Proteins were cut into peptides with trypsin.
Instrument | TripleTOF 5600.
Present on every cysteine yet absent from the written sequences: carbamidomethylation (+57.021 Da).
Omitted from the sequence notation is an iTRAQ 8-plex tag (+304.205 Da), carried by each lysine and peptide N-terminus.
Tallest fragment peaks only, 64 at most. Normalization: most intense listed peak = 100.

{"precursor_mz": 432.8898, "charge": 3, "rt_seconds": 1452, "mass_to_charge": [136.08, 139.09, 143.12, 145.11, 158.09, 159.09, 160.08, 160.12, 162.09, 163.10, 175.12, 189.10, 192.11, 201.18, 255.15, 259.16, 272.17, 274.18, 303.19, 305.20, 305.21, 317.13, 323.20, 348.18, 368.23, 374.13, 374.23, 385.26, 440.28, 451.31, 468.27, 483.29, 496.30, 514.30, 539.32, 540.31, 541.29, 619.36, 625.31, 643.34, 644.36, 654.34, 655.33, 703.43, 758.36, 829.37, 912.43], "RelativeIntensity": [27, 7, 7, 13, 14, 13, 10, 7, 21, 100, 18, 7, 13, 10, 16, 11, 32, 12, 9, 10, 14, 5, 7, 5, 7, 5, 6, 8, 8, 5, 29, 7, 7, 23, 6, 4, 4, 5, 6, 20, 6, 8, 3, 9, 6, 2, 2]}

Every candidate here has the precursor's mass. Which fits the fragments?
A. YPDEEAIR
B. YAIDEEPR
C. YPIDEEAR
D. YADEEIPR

Choose D, YADEEIPR.

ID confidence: firm
Peak labels: 136.08 immonium Y | 175.12 y1 | 255.15 y2-NH3 | 272.17 y2 | 368.23 y3-NH3 | 385.26 y3 | 440.28 a1 | 468.27 b1 | 514.30 y4 | 539.32 b2 | 643.34 y5 | 654.34 b3 | 758.36 y6 | 912.43 b5